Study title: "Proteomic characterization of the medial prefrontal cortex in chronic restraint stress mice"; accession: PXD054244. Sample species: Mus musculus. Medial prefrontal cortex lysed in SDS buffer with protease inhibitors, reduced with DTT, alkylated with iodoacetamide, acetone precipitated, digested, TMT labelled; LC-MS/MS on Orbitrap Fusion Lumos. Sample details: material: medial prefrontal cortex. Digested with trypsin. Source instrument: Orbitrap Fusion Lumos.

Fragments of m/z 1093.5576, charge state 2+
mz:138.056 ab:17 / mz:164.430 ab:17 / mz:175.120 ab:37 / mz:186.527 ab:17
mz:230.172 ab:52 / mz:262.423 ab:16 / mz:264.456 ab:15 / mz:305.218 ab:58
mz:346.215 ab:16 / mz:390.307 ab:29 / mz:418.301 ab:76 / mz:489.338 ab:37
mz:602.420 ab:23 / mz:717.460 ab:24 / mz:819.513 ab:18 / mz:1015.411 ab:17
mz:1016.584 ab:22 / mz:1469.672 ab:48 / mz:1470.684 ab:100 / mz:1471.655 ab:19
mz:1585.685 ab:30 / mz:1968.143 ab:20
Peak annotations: 175.120 y1 +R, 1469.672 y12, 418.301 b1 +[+304.2071]-L, 489.338 b2 +A, 602.420 b3 +L, 717.460 b4 +D, 1016.584 b7 +GQN, 390.307 a1, 305.218 intact tag
Putative IDs:
  [+304.2071]-LALDGQNIYNAC[+57.0215]C[+57.0215]TLR, probability 0.90
PTMs: a TMTpro tag on the N-terminus, carbamidomethylation on C12 and carbamidomethylation on C13
Formula: C86[13C]7H153N25[15N]2O29S2
Monoisotopic mass: 2185.0944 Da
Precursor mass error: +2.8 ppm
Intensity explained: 50%
Bonds covered: 6 of 15
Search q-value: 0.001
Source protein: Polypyrimidine tract-binding protein 2 (Ptbp2, Q91Z31)
Neutral mass: 2185.101 Da